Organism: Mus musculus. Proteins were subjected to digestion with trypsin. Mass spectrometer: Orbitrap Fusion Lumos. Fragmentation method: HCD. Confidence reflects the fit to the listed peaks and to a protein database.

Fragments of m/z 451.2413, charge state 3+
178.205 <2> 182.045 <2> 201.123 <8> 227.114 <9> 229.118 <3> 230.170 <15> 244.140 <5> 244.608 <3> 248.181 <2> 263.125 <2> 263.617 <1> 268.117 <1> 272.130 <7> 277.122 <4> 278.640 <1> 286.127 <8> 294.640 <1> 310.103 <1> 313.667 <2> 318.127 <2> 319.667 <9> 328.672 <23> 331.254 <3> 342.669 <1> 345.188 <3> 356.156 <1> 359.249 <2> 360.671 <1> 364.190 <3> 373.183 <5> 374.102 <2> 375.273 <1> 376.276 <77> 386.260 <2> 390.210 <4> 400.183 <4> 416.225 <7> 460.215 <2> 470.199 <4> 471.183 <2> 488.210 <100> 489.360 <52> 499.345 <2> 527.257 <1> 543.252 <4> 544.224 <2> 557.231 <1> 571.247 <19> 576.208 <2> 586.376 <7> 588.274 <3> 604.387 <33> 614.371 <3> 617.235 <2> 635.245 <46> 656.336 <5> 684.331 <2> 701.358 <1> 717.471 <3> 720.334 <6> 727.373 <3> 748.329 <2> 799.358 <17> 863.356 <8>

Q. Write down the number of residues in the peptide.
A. The peptide is 9 residues long.

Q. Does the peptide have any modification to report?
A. Yes, oxidation on M5 and a TMT 6/10/11-plex tag on K9.

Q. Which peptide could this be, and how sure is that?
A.
1. SREDM[Oxidation]IDIK[TMT6plex] [99%]

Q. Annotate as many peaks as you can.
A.
  201.123 int ID-CO
  227.114 b2-NH3
  229.118 int ID
  230.170 cleaved tag
  244.140 b2
  244.608 b4++
  318.127 b5++
  345.188 a3
  356.156 b3-NH3
  359.249 y1-NH3
  373.183 b3
  376.276 y1
  460.215 a4
  470.199 b4-H2O
  471.183 b4-NH3
  488.210 b4
  489.360 y2
  571.247 b5-CH4SO
  586.376 y3-H2O
  604.387 y3
  617.235 b5-H2O
  635.245 b5
  684.331 b6-CH4SO
  717.471 y4
  720.334 a6
  748.329 b6
  799.358 b7-CH4SO
  863.356 b7

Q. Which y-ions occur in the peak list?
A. y1, y2, y3 and y4.

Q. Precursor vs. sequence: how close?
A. The m/z should be 451.2411 in theory, so the error is +0.3 ppm.

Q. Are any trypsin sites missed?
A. Total missed: 1 (after R2).

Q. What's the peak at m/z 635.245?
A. The ion at m/z 635.245 is b5, corresponding to the first 5 residues (SREDM), charge 1+.